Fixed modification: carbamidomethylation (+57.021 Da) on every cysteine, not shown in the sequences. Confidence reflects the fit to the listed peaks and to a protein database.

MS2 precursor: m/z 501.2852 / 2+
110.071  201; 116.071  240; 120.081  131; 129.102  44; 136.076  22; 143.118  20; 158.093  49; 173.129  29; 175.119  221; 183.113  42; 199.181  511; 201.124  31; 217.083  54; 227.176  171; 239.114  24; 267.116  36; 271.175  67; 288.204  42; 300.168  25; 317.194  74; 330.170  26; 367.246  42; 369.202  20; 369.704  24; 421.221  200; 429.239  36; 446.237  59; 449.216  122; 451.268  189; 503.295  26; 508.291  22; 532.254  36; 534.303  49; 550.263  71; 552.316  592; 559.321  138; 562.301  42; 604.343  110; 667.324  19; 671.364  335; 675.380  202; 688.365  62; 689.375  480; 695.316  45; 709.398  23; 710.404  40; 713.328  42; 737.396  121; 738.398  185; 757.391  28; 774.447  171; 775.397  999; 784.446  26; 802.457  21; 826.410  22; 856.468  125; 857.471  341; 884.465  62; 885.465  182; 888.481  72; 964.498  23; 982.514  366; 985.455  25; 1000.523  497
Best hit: LISELEAAR (prob. 0.99)
Modified residues: none
Error: +0.5 ppm
Bonds covered: 7 of 8
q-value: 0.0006
Protein's organism: Mus musculus
Peak identities:
y1 175.12
y3 317.19
y4 446.24
y5 559.32
y6 688.37
y7 775.40
y8 888.48
b2 227.18
y1-NH3 158.09
y3-NH3 300.17
y7-H2O 757.39
a2 199.18

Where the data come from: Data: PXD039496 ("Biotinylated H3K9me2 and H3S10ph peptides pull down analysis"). The sample material stems from Mus musculus. Recorded for this sample: strain: EGFP-SSC cell line; material: spermatogonial stem cell lysate; treatment: H3S10ph peptide bait; time: 48 h differentiation co-culture; extract: biotin-streptavidin peptide pull-down, on-bead digest. Proteolysis: trypsin. Instrument = Orbitrap Fusion Lumos. Note that fragments of known charge are reported as if singly charged.